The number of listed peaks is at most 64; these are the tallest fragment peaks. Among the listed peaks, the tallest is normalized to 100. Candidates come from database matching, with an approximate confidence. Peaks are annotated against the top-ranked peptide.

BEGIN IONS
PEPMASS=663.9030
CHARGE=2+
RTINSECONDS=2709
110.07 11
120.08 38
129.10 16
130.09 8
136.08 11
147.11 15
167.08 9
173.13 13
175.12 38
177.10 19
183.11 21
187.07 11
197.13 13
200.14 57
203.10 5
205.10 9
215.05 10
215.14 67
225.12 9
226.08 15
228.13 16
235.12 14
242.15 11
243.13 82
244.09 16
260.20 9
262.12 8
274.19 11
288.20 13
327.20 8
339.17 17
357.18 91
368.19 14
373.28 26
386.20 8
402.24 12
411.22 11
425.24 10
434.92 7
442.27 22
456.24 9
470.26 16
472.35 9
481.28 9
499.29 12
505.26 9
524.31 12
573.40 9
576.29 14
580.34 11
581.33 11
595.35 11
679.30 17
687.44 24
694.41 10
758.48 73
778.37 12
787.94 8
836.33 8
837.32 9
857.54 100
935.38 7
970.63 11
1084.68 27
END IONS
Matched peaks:
m/z 147.11: y1 +K
m/z 260.20: y2 +L
m/z 373.28: y3 +L
m/z 472.35: y4 +V
m/z 573.40: y5 +T
m/z 687.44: y6 +N
m/z 758.48: y7 +A
m/z 857.54: y8 +V
m/z 970.63: y9 +I
m/z 1084.68: y10 +N
m/z 243.13: b2 +LE
m/z 357.18: b3 +N
m/z 470.26: b4 +I
m/z 129.10: y1-H2O
m/z 130.09: y1-NH3
m/z 225.12: b2-H2O
m/z 339.17: b3-H2O
m/z 215.14: a2
m/z 442.27: a4
m/z 200.14: internal-NI-CO
m/z 226.08: internal-EN-H2O
m/z 228.13: internal-NI
m/z 244.09: internal-EN
m/z 327.20: internal-NIV
m/z 386.20: internal-VANT
m/z 456.24: internal-ENIV
Interpretation: LENIVANTVLLK, high, 99%
Modified residues: none
Formula: C60H107N15O18
Error: -0.3 ppm
Cleavages seen: 10 of 11

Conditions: Biological source: Homo sapiens. The spectra were recorded with HCD fragmentation.